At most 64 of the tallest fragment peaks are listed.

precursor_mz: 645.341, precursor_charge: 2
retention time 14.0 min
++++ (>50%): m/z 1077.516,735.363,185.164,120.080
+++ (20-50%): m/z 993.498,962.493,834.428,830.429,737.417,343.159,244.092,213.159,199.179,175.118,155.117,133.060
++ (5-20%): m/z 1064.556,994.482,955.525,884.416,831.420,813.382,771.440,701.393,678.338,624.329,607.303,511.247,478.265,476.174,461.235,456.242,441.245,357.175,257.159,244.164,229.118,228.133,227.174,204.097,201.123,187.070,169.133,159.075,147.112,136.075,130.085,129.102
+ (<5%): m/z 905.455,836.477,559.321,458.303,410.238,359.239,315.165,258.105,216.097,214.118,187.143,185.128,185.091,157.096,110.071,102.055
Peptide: VIDGAVGAEW[+31.9898]LK 0.90
Cleavages seen: 9 of 11
Order taken from the database: V1-I2, W10-L11
Ion assignments: a2 at 185.16; y10 at 1077.52; y6 at 735.36; int. DGAV at 343.16; b2 at 213.16; y7 at 834.43; int. DGA at 244.09; y9 at 962.49; y1-H2O at 129.10; y1 at 147.11; y3-NH3 at 461.24; y3 at 478.27; y4 at 607.30; y1-NH3 at 130.09; b5 at 456.24; int. GAV at 228.13; int. GAEW[+31.9898] at 476.17; y5 at 678.34; int. IDGA at 357.18; imm(E) at 102.06; y8 at 905.46; int. GAE at 258.11

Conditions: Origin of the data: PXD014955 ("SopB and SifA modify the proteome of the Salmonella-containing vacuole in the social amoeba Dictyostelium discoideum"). The study covers Dictyostelium discoideum and Salmonella enterica subsp. enterica serovar Typhimurium str. 14028S. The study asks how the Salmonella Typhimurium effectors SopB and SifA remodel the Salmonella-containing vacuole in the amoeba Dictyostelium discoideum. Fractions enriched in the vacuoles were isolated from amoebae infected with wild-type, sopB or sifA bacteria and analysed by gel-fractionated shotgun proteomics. Experimental condition: fraction: gel slice 4. The sample was digested using trypsin. Spectra were recorded on Q Exactive using HCD fragmentation.